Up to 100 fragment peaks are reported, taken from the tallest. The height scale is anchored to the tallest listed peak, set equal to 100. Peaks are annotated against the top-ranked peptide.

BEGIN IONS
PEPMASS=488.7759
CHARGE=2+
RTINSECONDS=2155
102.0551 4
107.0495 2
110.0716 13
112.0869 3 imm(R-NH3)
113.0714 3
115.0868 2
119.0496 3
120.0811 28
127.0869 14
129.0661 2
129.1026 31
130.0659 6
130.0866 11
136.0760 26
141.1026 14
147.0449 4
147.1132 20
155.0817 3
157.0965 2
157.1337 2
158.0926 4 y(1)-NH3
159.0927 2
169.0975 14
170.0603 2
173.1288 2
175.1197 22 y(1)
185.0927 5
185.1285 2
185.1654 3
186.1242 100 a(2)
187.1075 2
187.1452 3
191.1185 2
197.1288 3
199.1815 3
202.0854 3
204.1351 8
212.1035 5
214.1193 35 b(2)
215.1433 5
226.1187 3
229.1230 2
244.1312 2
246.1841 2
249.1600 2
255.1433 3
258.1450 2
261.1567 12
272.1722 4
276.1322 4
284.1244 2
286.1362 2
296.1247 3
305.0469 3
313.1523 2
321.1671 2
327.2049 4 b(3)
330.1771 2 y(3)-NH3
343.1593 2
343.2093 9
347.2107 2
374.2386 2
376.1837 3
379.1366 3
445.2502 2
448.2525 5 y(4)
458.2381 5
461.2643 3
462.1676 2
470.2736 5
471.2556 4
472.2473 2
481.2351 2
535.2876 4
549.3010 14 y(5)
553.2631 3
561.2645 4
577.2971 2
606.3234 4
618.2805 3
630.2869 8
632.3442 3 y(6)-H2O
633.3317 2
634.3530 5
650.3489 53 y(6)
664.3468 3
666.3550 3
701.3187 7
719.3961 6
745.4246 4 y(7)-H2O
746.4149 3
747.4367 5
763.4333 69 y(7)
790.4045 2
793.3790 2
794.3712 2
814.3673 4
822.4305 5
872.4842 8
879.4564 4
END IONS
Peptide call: NVITTTTAR
Reliability: near certain, 99%
Alternative assignments: none close
Modified residues: none | Elemental formula: C40H73N13O15 | Error: +2.4 ppm | Matched intensity: 42% | Bonds covered: 5 of 8 | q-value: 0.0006 | Protein: EC74 protein (EC74, Q9GV26) | Observed mass: 975.537 Da | Order not fixed by the main ion series: N1-V2, T6-A8

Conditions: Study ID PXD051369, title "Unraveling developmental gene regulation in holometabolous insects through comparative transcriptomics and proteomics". The origin of the sample is Bombyx mori. The sample: material: whole animal; time: pupa, day 3 post-pupation; stage: pupa. enzyme=trypsin. The mass spectrometer used was Orbitrap Exploris 480, with HCD as the fragmentation method.